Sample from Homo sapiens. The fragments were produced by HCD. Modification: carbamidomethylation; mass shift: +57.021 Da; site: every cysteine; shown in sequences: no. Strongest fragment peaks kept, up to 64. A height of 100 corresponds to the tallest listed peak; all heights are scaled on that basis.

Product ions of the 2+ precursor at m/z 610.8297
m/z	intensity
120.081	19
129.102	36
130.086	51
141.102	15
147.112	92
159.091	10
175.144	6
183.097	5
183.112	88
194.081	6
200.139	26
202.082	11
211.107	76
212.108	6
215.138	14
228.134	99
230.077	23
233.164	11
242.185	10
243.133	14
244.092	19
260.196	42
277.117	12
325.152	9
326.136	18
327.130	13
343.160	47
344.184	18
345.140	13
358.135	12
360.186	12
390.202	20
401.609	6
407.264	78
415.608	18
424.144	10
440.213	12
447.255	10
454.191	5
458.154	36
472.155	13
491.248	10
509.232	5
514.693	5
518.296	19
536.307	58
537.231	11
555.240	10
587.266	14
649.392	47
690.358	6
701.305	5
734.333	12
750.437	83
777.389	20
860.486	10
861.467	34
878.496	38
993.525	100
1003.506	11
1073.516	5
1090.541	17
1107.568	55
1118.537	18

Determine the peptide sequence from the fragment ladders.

Neutral precursor mass: 1219.645 Da, from m/z 610.8297 at charge 2+.

Start at 19.018 (water plus a proton) and follow the y series from the C-terminus:
y1 147.112: +128.094 = K
y2 260.196: +113.084 = L/I
y3 407.264: +147.068 = F
y4 536.307: +129.043 = E
y5 649.392: +113.085 = L/I
y6 750.437: +101.045 = T
y7 878.496: +128.059 = Q
y8 993.525: +115.029 = D
y9 1107.568: +114.043 = N
Interval from the last y ion to the full peptide (MH+): 113.08 = L/I

The b-ion series, read from the N-terminus, with a start of 1.007 (one proton):
b2 228.134: +227.127 = tentatively A + R, or L/I + N, or Q + V, order unknown
b3 343.160: +115.026 = D

The peptide LNDQTLEFLK is the match, with a theoretical mass of 1219.645 Da. Note that the steps do not separate L from I.

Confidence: very strong, 99%
Annotation:
120.081: imm F
129.102: y1-H2O
130.086: y1-NH3
147.112: y1
200.139: a2
202.082: int. ND-CO
211.107: b2-NH3
212.108: b2-NH3 M+1
215.138: int. TL
228.134: b2
230.077: int. ND
242.185: y2-H2O
243.133: int. LE
244.092: int. DQ
260.196: y2
277.117: int. EF
325.152: b3-H2O
326.136: b3-NH3
327.130: int. DQT-H2O
343.160: b3
344.184: int. TLE
345.140: int. DQT
358.135: int. NDQ
390.202: int. LEF
407.264: y3
454.191: b4-NH3
491.248: int. TLEF
518.296: y4-H2O
536.307: y4
555.240: b5-NH3
649.392: y5
750.437: y6
860.486: y7-H2O
861.467: y7-NH3
878.496: y7
993.525: y8
1090.541: y9-NH3
1107.568: y9